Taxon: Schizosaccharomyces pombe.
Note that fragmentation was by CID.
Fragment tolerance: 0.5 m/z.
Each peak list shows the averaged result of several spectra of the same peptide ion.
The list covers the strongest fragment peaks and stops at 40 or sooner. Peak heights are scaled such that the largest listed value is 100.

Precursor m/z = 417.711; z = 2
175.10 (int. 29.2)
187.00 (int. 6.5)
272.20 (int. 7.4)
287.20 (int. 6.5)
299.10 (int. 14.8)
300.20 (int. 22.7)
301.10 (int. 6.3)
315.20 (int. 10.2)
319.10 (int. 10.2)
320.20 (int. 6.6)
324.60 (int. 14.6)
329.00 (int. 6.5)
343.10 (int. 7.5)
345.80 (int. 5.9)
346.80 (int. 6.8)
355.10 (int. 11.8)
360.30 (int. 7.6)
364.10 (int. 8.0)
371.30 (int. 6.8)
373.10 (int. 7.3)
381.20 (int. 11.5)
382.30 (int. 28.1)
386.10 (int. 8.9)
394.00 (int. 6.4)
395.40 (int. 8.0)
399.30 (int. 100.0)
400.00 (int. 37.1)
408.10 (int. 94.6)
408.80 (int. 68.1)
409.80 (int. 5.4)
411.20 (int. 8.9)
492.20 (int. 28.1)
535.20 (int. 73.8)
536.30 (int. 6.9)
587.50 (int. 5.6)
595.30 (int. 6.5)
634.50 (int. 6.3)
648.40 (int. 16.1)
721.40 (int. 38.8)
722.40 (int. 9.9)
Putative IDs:
* GELVM(+15.99)NR	strong, 95%
Backbone bonds with an ion: 4 of 6 | Protein match: Structural maintenance of chromosomes protein 3 (psm3, O42649) | Taxon: Schizosaccharomyces pombe
Ion assignments: {"175.10": "y(1)", "187.00": "b(2)", "300.20": "b(3)", "371.30": "a(4)", "381.20": "b(4)-H2O", "399.30": "b(4)", "408.80": "prec-H2O²⁺", "535.20": "y(4)", "536.30": "y(4) M+1", "648.40": "y(5)"}